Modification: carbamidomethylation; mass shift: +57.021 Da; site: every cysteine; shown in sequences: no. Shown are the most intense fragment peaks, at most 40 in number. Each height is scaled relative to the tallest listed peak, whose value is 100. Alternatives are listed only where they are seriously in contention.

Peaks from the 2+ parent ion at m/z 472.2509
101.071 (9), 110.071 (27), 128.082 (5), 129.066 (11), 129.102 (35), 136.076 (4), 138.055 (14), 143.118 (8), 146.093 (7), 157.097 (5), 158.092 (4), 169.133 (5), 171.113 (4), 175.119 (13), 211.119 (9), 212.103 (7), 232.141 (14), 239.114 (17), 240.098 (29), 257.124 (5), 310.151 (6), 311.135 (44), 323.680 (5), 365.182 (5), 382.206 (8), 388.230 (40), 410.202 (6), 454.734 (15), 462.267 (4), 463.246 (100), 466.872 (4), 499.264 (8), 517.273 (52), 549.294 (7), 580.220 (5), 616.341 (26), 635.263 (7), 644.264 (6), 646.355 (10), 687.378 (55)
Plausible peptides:
- QQAVEGVGR (high, 99%)
Mods: none; Share of listed intensity explained: 74%; Bond coverage: 6 of 8; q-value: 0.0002; Organism: Toxoplasma gondii; Residues the ladder does not order: G6-V7
Fragment ions:
101.071 9 a_1
110.071 27 ?
128.082 5 ?
129.066 11 ?
129.102 35 internal GV-CO
136.076 4 ?
138.055 14 ?
143.118 8 internal AV-CO
146.093 7 ?
157.097 5 internal GV
158.092 4 y_1-NH3
169.133 5 ?
171.113 4 internal AV
175.119 13 y_1
211.119 9 ?
212.103 7 ?
232.141 14 y_2
239.114 17 b_2-H2O
240.098 29 b_2-NH3
257.124 5 b_2
310.151 6 b_3-H2O
311.135 44 b_3-NH3
323.680 5 ?
365.182 5 ?
382.206 8 ?
388.230 40 y_4
410.202 6 b_4-NH3
454.734 15 ?
462.267 4 ?
463.246 100 precursor-H2O++
466.872 4 ?
499.264 8 y_5-H2O
517.273 52 y_5
549.294 7 ?
580.220 5 ?
616.341 26 y_6
635.263 7 ?
644.264 6 ?
646.355 10 ?
687.378 55 y_7

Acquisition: The sample was obtained from Toxoplasma gondii RH. Conditions of this sample: strain: RH Δku80 TATi; material: tachyzoites; treatment: biotin; dose: 150 µM; time: 24 h; medium: ED1 medium in human foreskin fibroblasts; extract: streptavidin pulldown. The proteins were cleaved with trypsin. Tandem mass spectra were obtained on Q Exactive.